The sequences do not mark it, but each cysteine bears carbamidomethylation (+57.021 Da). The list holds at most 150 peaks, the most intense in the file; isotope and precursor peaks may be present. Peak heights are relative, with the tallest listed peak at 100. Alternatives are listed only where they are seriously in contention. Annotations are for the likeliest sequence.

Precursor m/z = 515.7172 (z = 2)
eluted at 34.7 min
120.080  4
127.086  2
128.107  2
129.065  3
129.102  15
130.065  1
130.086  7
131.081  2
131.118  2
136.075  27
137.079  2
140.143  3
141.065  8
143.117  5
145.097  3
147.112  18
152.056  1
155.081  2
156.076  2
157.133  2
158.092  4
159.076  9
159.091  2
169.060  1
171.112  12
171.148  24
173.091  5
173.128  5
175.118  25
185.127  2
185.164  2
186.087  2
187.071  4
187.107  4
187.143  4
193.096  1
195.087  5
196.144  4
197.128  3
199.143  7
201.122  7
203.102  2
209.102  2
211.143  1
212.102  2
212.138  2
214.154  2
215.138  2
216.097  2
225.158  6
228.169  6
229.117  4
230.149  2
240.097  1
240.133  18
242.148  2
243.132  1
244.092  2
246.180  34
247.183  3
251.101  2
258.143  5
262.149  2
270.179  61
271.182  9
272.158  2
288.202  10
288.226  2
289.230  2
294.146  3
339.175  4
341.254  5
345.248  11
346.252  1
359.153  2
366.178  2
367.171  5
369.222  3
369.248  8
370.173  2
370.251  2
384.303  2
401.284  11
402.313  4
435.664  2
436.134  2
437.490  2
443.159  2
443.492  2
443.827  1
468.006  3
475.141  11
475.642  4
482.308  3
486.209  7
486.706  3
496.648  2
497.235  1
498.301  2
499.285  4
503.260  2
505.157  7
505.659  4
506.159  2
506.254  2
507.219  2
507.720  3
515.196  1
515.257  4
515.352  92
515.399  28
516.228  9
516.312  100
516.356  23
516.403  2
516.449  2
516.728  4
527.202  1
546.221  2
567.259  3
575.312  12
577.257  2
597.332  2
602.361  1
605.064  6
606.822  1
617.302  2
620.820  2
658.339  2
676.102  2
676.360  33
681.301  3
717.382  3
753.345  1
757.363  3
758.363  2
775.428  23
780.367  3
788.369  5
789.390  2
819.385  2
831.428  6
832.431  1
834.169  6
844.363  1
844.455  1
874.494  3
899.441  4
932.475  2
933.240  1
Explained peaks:
147.11  y1
294.15  y2
567.26  y4
681.30  y5
844.36  y6
187.07  b2
129.10  y1-H2O
130.09  y1-NH3
230.15  y2-CH4SO
503.26  y4-CH4SO
617.30  y5-CH4SO
780.37  y6-CH4SO
169.06  b2-H2O
159.08  a2
136.08  Imm-Y
159.09  Imm-W
137.08  Imm-Y 13C
Ranked matches:
1. ADYNSWM(+15.99)K	90%
Monoisotopic mass: 1029.4226 Da; Mass error: -2.7 ppm; Share of listed intensity explained: 11%; Bonds covered: 5 of 7; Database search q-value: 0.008; Source protein: Nebulin (Neb, A0A571BF58); Neutral mass: 1029.420 Da

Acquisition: This one is from Mus musculus. Recorded for this sample: strain: C57BL/6J; material: quadriceps muscle; extract: multiplexed kinase inhibitor bead enrichment. Digested with trypsin. How were the spectra acquired? On Q Exactive HF, using HCD.